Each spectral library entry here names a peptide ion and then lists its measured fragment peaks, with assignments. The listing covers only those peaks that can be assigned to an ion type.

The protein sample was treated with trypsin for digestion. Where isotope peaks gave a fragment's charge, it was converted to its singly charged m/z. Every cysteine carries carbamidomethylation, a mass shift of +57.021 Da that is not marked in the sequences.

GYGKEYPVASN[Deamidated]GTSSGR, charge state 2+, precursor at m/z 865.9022
136.075 | 0.041 "imm. Y"
175.119 | 0.035 "y1"
186.123 | 0.206 "internal-GK"
193.096 | 0.044 "a2"
221.090 | 0.034 "b2"
297.155 | 0.039 "internal-GKE-H2O"
315.166 | 0.020 "internal-GKE"
349.186 | 0.019 "internal-YGK"
388.198 | 0.040 "b4-H2O"
406.206 | 0.065 "b4"
421.208 | 0.013 "internal-KEY"
478.229 | 0.039 "internal-YGKE"
507.251 | 0.033 "y5"
517.241 | 0.136 "y11++"
535.251 | 0.209 "b5"
564.273 | 0.410 "y6"
598.776 | 0.013 "y12++"
661.283 | 0.037 "y7-H2O"
670.317 | 0.085 "a6"
679.299 | 0.174 "y7"
698.314 | 0.263 "b6"
755.860 | 0.046 "y15++"
766.332 | 0.125 "y8"
837.366 | 0.132 "y9"
894.431 | 0.033 "b8"
936.439 | 0.055 "y10"
965.457 | 0.037 "b9"
1015.467 | 0.046 "y11-H2O"
1033.488 | 1.000 "y11"
1052.492 | 0.025 "b10"
1167.519 | 0.030 "b11"
1178.539 | 0.015 "y12-H2O"
1179.528 | 0.011 "y12-NH3"
1196.550 | 0.324 "y12"
1307.582 | 0.021 "b13-H2O"
1325.597 | 0.193 "b13"
1453.685 | 0.041 "y14"
Posterior probability: 0.99

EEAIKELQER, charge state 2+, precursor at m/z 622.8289
101.071 | 0.089 "imm. Q"
102.055 | 0.075 "a1"
158.092 | 0.048 "y1-NH3"
175.119 | 0.239 "y1"
231.097 | 0.102 "a2"
241.081 | 0.085 "b2-H2O"
259.092 | 0.210 "b2"
312.118 | 0.174 "b3-H2O"
330.129 | 0.347 "b3"
432.219 | 0.069 "y3"
493.786 | 0.163 "y8++"
545.304 | 0.217 "y4"
558.313 | 0.067 "y9++"
656.339 | 0.041 "y5-H2O"
674.347 | 0.544 "y5"
785.411 | 0.042 "y6-NH3"
802.443 | 1.000 "y6"
915.530 | 0.295 "y7"
986.568 | 0.205 "y8"
Posterior probability: 0.99